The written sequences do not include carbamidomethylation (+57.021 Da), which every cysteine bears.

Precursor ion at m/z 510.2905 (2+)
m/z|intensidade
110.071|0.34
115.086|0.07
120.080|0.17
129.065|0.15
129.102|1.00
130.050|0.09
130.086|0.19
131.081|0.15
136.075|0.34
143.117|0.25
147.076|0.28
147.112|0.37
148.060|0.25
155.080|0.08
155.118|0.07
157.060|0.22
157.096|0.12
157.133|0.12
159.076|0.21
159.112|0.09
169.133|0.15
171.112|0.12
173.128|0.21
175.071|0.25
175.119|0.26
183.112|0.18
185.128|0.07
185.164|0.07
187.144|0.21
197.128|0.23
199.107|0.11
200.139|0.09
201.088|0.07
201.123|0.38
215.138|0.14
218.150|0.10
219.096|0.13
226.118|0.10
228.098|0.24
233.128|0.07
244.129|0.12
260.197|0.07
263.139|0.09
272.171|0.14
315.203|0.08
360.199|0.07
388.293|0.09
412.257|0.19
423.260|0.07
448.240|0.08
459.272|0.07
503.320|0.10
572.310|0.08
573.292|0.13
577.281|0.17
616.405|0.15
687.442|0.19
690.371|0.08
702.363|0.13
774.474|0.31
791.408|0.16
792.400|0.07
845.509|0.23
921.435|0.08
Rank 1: SSASAIDKLK
How sure: 99%
Mods: none | Formula: C43H78N12O16 | Monoisotopic mass: 1018.5659 Da | Error: +0.6 ppm | Explained intensity: 35% | Bond coverage: 8 of 9 | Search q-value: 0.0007 | Measured neutral mass: 1018.566 Da
Fragment matches:
- y1-H2O, 129.102
- y1, 147.112
- y7, 774.474
- a2, 147.076
- b2, 175.071
- b3-H2O, 228.098
- y8, 845.509
- b2-H2O, 157.060
- y1-NH3, 130.086
- y6, 687.442
- y5, 616.405
- y4, 503.320
- y3, 388.293
- y2, 260.197
- y8++, 423.260

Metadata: The sample: organism: human gut metagenome; material: feces (ex vivo cultured gut microbiota). Cleavage enzyme: trypsin. Instrument and fragmentation method: Orbitrap Exploris 480, HCD.